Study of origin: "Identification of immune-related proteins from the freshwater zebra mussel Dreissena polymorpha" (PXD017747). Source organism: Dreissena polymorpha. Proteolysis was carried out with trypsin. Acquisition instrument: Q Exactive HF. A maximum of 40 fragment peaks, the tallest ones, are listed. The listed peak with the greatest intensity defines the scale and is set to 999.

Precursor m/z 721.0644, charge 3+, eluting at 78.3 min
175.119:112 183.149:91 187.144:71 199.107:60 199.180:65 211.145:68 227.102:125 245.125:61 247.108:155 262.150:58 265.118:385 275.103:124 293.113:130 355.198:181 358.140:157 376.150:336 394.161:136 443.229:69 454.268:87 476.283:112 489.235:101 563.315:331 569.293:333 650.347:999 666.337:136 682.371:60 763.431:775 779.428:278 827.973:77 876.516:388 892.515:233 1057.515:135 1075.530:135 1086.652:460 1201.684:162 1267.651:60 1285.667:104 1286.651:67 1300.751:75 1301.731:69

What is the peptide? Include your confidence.
1) EYTLPEKVDPLLLSSTLSR (0.99)

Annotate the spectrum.
y6 (650.347), y7 (763.431), y10 (1086.652), y8 (876.516), a2 (265.118), b3-H2O (376.150), int(PEKVD) (569.293), y5 (563.315), int(PEK) (355.198), y11 (1201.684), b3 (394.161), b9-H2O (1057.515), b9 (1075.530), b2 (293.113), int(PE) (227.102), b2-H2O (275.103), y1 (175.119), y4 (476.283), b11 (1285.667), b4-H2O (489.235), int(LP-CO) (183.149), int(PEKV) (454.268), y15^2 (827.973), y12 (1300.751), int(LP) (211.145), y2-NH3 (245.125), b11-H2O (1267.651), int(PE-CO) (199.107), y2 (262.150)

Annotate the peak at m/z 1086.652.
The signal at m/z 1086.652 corresponds to y10, namely the last 10 residues (PLLLSSTLSR), charge 1+.